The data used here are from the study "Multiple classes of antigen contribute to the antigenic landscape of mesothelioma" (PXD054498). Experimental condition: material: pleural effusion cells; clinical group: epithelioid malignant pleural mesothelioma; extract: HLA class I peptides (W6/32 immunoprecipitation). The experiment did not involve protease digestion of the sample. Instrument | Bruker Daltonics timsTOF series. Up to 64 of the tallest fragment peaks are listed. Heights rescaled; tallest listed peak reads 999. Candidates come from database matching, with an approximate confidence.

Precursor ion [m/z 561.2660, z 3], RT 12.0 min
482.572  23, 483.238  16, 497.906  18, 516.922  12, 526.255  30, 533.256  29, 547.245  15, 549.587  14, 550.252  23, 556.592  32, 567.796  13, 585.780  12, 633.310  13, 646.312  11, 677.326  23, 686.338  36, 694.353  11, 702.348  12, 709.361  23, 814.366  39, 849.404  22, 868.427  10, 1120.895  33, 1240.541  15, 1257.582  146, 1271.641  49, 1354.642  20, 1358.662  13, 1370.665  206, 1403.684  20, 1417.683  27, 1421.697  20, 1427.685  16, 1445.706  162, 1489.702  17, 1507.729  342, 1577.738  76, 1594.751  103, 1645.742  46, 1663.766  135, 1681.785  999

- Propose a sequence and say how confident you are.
  SSHITRGEHRFHMS
Posterior probability: 99%

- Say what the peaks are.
  - 526.255: b5
- 646.312: b11-NH3++
- 677.326: y5
- 814.366: y6
- 868.427: b8
- 1240.541: y10-NH3
- 1257.582: y10
- 1370.665: y11
- 1427.685: b12-H2O
- 1445.706: b12
- 1489.702: y12-H2O
- 1507.729: y12
- 1577.738: y13-NH3
- 1594.751: y13
- 1681.785: p

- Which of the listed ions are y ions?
  y5, y6, y10, y11, y12 and y13.

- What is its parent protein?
  DNA-binding protein Ikaros (IKZF1, Q13422), residues 506 to 519.

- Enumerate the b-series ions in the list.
  b5, b8 and b12.

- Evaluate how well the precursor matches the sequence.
  Calculated m/z 561.2707 implies an error of -8.4 ppm.